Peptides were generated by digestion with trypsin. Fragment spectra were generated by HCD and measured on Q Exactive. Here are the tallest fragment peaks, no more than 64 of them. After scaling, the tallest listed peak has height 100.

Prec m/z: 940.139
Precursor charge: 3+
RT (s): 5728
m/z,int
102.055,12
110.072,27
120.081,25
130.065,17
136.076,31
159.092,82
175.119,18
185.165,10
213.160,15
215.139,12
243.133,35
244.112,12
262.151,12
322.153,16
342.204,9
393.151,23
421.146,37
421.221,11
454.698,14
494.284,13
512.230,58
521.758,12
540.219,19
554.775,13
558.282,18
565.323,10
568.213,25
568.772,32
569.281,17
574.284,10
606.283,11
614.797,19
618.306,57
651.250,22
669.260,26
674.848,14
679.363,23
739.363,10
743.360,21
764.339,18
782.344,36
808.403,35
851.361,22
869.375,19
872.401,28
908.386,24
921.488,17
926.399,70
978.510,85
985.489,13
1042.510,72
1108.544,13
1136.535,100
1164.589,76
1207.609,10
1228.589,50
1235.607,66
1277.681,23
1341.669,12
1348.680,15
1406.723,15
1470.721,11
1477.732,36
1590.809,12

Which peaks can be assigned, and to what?
175.12 = y1 +R; 322.15 = y2 +M[Oxidation]; 421.22 = y3 +V; 558.28 = y4 +H; 743.36 = y6 +NA; 872.40 = y7 +E; 985.49 = y8 +I; 1042.51 = y9 +G; 521.76 = y9^2; 1228.59 = y10 +W; 614.80 = y10^2; 1341.67 = y11 +I; 1470.72 = y12 +E; 421.15 = b4; 568.21 = b5 +F; 669.26 = b6 +T; 782.34 = b7 +L; 869.38 = b8 +S; 926.40 = b9 +G; 512.23 = b10^2 +P; 1136.54 = b11 +L; 568.77 = b11^2; 1235.61 = b12 +V; 618.31 = b12^2; 1348.68 = b13 +L; 674.85 = b13^2; 1477.73 = b14 +E; 739.36 = b14^2; 1590.81 = b15 +I; 494.28 = y4-CH4SO; 565.32 = y5-CH4SO; 679.36 = y6-CH4SO; 808.40 = y7-CH4SO; 921.49 = y8-CH4SO; 978.51 = y9-CH4SO; 1164.59 = y10-CH4SO; 606.28 = y10-NH3^2; 1277.68 = y11-CH4SO; 1406.72 = y12-CH4SO; 651.25 = b6-H2O; 764.34 = b7-H2O; 851.36 = b8-H2O; 908.39 = b9-H2O; 454.70 = b9-H2O^2; 393.15 = a4; 540.22 = a5; 1108.54 = a11; 1207.61 = a12; 185.17 = int. LV-CO; 213.16 = int. LV; 215.14 = int. TL; 243.13 = int. LE; 342.20 = int. VLE; 102.06 = imm. E; 110.07 = imm. H; 120.08 = imm. F; 159.09 = imm. W

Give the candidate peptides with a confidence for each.
[Gln->pyro-Glu]-QGDHFTLSGPLVLEIWGIENAHVM[Oxidation]R
Conf.: almost certain

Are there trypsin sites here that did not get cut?
No site was missed.

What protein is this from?
Uncharacterized protein (CG12608, C5I7E2), residues 189 to 213; number of other genes with the same peptide: 19.

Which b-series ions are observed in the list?
b4, b5, b6, b7, b8, b9, b10, b11, b12, b13, b14 and b15.

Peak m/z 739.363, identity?
mz=739.363; ion=b14^2; description=the first 14 residues (QGDHFTLSGPLVLE), charge 2+